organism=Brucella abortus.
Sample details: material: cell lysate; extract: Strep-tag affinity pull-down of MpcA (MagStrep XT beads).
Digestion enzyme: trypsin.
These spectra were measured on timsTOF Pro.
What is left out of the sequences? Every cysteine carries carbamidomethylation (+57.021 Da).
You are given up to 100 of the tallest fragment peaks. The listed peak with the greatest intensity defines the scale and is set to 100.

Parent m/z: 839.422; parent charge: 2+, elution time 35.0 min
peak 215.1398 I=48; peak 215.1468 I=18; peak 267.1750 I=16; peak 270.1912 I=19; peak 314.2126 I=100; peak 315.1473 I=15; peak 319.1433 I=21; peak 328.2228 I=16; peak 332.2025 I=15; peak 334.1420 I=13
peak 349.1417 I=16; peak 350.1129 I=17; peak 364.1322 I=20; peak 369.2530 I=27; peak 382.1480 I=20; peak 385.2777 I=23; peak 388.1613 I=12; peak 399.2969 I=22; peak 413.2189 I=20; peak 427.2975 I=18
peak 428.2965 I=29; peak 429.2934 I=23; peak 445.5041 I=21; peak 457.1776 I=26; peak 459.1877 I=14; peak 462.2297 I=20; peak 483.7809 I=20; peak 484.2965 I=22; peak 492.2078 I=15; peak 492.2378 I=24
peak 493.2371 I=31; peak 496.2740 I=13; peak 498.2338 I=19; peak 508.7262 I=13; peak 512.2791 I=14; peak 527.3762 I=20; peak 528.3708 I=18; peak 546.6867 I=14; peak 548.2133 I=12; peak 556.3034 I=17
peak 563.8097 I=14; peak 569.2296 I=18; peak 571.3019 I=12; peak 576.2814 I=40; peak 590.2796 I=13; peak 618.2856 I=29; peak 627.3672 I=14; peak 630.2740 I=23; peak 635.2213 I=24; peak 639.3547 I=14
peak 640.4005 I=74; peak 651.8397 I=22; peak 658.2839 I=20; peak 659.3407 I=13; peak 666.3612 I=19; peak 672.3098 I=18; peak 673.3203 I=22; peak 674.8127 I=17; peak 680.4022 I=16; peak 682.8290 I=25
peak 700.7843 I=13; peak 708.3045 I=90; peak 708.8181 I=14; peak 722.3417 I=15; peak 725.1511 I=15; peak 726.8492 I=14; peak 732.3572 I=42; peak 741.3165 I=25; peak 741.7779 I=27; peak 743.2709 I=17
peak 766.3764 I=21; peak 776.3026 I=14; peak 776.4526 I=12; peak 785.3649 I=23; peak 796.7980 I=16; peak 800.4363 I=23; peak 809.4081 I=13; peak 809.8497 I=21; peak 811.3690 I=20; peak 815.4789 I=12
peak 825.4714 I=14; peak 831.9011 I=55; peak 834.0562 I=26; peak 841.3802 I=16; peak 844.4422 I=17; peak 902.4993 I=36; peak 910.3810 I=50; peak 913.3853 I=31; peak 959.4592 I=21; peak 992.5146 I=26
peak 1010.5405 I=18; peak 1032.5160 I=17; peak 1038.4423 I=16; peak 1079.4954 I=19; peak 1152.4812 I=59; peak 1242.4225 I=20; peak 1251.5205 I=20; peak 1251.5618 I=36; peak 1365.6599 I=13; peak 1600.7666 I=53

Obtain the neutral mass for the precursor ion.
1676.829 Da, where the mass equals 2 times (m/z − 1.00728).

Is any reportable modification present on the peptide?
Modifications to report: none.

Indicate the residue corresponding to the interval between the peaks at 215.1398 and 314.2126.
They sit 99.0728 apart, and that matches valine (V) (residue mass 99.0684).

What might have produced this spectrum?
TLVIVNQAMSETDEK
Confidence: firm
Other possibilities: none in contention

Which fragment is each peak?
215.1398: b(2), 314.2126: b(3), 399.2969: a(4), 413.2189: internal-VNQA, 427.2975: b(4), 492.2378: y(4), 640.4005: b(6), 682.8290: y(12)++, 708.3045: y(6), 732.3572: y(13)++, 910.3810: y(8), 1038.4423: y(9), 1152.4812: y(10), 1251.5618: y(11)

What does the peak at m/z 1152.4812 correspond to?
What appears at m/z 1152.4812 is y(10), namely the last 10 residues (NQAMSETDEK), charge 1+.

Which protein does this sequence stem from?
Pyruvate carboxylase (pyc, Q57BA2), residues 1036 to 1050.

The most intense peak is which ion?
Peak m/z 314.2126 -> b(3): the first 3 residues (TLV), charge 1+.